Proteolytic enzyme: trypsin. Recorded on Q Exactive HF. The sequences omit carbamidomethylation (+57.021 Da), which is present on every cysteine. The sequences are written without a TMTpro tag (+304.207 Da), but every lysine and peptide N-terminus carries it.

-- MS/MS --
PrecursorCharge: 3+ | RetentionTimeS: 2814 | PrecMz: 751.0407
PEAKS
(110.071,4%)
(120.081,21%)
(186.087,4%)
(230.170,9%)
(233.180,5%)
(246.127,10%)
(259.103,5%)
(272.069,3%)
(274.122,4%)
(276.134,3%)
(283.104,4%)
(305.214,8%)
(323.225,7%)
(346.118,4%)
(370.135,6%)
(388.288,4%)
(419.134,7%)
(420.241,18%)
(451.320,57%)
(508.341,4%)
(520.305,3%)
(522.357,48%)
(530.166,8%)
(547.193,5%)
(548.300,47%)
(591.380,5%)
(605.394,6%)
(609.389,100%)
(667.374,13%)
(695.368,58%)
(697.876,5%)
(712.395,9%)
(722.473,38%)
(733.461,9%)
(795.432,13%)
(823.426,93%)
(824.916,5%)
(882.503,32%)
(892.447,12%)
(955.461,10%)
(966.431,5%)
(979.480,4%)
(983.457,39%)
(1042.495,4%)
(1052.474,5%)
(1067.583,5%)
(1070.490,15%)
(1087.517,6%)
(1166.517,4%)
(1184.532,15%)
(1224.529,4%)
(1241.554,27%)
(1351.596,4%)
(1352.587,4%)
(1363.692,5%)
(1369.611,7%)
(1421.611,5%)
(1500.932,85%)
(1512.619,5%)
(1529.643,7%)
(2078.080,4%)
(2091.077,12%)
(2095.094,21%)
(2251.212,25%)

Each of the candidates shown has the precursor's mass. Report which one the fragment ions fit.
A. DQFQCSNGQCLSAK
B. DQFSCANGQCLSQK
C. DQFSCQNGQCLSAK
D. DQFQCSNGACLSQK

A, that is, DQFQCSNGQCLSAK.

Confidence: very strong
Peak assignments:
| m/z | ion |
|---|---|
| 120.081 | imm F |
| 186.087 | int. GQ |
| 246.127 | int. CL-CO |
| 259.103 | int. SNG |
| 274.122 | int. CL |
| 276.134 | int. QF |
| 305.214 | intact tag |
| 346.118 | int. GQC |
| 419.134 | int. CSNG |
| 420.241 | b(1) |
| 451.320 | y(1) |
| 520.305 | a(2) |
| 522.357 | y(2) |
| 548.300 | b(2) |
| 591.380 | y(3)-H2O |
| 609.389 | y(3) |
| 667.374 | a(3) |
| 695.368 | b(3) |
| 722.473 | y(4) |
| 795.432 | a(4) |
| 823.426 | b(4) |
| 882.503 | y(5) |
| 955.461 | a(5) |
| 966.431 | b(5)-NH3 |
| 983.457 | b(5) |
| 1042.495 | a(6) |
| 1052.474 | b(6)-H2O |
| 1067.583 | y(7) |
| 1070.490 | b(6) |
| 1166.517 | b(7)-H2O |
| 1184.532 | b(7) |
| 1224.529 | b(8)-NH3 |
| 1241.554 | b(8) |
| 1351.596 | b(9)-H2O |
| 1352.587 | b(9)-NH3 |
| 1369.611 | b(9) |
| 1512.619 | b(10)-NH3 |
| 1529.643 | b(10) |